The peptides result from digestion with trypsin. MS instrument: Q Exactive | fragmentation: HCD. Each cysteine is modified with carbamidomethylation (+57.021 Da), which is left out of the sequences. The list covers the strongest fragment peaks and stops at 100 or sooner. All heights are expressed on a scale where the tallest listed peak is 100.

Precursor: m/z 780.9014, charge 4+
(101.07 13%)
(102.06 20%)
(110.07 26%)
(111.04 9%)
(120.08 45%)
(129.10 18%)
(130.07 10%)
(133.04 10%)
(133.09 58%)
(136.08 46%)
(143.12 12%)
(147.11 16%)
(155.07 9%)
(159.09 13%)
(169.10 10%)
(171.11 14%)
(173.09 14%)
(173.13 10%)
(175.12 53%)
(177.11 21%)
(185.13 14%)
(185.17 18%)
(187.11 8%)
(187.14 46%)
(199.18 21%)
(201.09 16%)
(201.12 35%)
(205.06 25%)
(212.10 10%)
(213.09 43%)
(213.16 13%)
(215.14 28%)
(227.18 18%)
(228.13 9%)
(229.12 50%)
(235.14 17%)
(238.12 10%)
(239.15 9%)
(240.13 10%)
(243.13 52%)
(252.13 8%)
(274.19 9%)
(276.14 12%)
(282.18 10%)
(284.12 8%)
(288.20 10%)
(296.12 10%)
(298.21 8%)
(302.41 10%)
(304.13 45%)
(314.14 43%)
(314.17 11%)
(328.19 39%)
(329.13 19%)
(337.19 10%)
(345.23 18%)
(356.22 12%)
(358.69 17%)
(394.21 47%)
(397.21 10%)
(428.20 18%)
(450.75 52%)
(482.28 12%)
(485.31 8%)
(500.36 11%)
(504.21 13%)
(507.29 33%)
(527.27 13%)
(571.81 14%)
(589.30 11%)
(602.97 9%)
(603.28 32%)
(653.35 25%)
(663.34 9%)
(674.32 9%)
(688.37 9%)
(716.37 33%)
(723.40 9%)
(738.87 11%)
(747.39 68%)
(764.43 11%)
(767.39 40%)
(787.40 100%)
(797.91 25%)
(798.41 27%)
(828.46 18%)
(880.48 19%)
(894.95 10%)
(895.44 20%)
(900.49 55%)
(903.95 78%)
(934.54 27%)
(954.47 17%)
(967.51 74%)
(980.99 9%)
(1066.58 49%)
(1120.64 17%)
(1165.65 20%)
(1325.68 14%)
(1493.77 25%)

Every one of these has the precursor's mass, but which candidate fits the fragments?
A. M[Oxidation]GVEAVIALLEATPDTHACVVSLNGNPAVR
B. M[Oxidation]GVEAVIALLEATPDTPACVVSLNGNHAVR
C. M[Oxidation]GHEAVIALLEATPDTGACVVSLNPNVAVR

The answer is M[Oxidation]GVEAVIALLEATPDTPACVVSLNGNHAVR, option B. Totals of matched b and y ions: 16 for A, 25 for B and 4 for C.

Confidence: 0.99
Ions assigned: 787.40 b8+; 903.95 y17++; 967.51 y9+; 747.39 y14++; 900.49 b9+; 175.12 y1+; 243.13 int LE; 229.12 int VE; 1066.58 y10+; 304.13 b3+; 213.09 int PD; 314.14 int TPD; 767.39 y7+; 201.12 int SL; 716.37 b7+; 603.28 b6+; 215.14 int LE-CO; 798.41 y15++ isotope; 110.07 immonium H; 653.35 y6+; 205.06 b2+; 1493.77 y14+; 797.91 y15++; 199.18 int LL-CO; 1165.65 y11+; 895.44 y17-NH3++; 102.06 immonium E; 329.13 int PAC; 880.48 y8+; 185.17 int VI-CO; 227.18 int LL; 428.20 int PACV; 345.23 y3+; 954.47 y18++; 201.09 int EA; 173.09 int AT; 1325.68 y12+; 171.11 int AV; 185.13 int IA; 213.16 int VI; 504.21 b5+; 527.27 int PACVV; 482.28 y4+; 356.22 int LLE; 143.12 int AV-CO; 276.14 a3+; 738.87 y14-NH3++; 314.17 int LEA; 173.13 int SL-CO; 894.95 y17-H2O++; 133.04 immonium C(cam); 240.13 b3-CH4SO+; 296.12 int TPD-H2O; 169.10 int PA; 228.13 int LN; 602.97 y17+++; 688.37 a7+; 274.19 y2+; 663.34 y12++; 723.40 b8-CH4SO+; 980.99 y19-H2O++; 298.21 int IAL; 187.11 int VS